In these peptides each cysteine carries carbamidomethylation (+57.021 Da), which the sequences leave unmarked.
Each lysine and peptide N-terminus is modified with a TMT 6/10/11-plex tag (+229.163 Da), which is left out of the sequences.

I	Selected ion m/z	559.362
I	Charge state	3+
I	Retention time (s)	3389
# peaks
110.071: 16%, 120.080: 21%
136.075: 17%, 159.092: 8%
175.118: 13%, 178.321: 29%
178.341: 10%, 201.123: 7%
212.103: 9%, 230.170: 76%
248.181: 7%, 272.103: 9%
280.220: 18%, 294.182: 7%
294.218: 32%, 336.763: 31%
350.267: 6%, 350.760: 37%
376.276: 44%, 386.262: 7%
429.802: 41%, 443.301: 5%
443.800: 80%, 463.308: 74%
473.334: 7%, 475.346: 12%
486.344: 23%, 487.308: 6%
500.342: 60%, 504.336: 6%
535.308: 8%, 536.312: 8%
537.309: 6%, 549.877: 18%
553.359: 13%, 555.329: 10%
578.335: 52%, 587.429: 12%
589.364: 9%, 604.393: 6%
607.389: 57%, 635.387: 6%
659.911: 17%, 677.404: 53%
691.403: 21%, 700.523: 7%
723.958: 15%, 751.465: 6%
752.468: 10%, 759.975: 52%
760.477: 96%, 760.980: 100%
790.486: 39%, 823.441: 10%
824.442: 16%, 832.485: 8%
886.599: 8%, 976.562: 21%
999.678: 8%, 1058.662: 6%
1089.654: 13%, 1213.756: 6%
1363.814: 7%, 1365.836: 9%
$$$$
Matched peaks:
ion	m/z
b3++	443.800
whole tag	230.170
y2+	463.308
b4++	500.342
b6++	607.389
y4+	677.404
y3+	578.335
y1+	376.276
y5+	790.486
b2++	350.760
b1++	294.218
y6+	976.562
b5++	549.877
prec-H2O+++	553.359
y7+	1089.654
b1+	587.429
b4+	999.678
W immonium	159.092
b3+	886.599
Top hit: KIWLVDSK
Reliability: 99%
Close rivals: n/a
Calculated monoisotopic mass: 1675.0641 Da; Share of listed intensity explained: 49%; Cleavages seen: 7 of 7; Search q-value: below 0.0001; From protein: NADP-dependent malic enzyme (ME1, P48163); Neutral mass: 1675.064 Da

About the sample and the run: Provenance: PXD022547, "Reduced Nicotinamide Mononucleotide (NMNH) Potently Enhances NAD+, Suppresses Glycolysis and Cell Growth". The sample was prepared from Homo sapiens. Conditions of this sample: material: cultured cells. The proteins had been digested by trypsin. Mass spectrometer Orbitrap Fusion Lumos, fragmentation HCD.